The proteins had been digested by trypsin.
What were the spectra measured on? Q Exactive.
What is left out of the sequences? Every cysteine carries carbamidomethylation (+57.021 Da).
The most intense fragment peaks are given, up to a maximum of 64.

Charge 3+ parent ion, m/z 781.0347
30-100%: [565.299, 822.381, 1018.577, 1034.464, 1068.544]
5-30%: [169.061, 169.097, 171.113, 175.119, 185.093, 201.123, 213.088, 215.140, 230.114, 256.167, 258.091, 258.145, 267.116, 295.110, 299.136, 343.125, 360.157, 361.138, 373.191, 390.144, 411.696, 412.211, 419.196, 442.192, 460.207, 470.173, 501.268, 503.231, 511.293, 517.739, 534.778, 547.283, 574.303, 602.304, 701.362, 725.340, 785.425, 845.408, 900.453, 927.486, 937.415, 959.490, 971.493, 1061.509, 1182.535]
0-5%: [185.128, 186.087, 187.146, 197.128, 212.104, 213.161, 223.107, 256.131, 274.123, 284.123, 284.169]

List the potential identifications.
TQCIVVTGSDVFPDPCPGTYK (confidence 99%)

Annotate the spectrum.
201.123 internal VT; 212.104 b2-18; 213.088 b2-17; 213.161 internal IV; 230.114 b2; 256.131 internal PGT; 258.091 internal PC; 258.145 internal VTG; 274.123 internal CI; 360.157 internal FPD; 361.138 internal TGSD; 373.191 internal CIV; 390.144 b3; 411.696 y7^2; 419.196 internal PGTY; 460.207 y8-18^2; 470.173 internal PDPC; 503.231 b4; 517.739 y9^2; 547.283 y5-18; 565.299 y5; 574.303 a5; 602.304 b5; 701.362 b6; 725.340 y6; 822.381 y7; 937.415 y8; 1034.464 y9; 1061.509 b10

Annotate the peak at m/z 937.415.
The ion y8 accounts for m/z 937.415: the last 8 residues (DPCPGTYK), charge 1+.

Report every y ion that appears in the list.
y5, y6, y7, y8 and y9.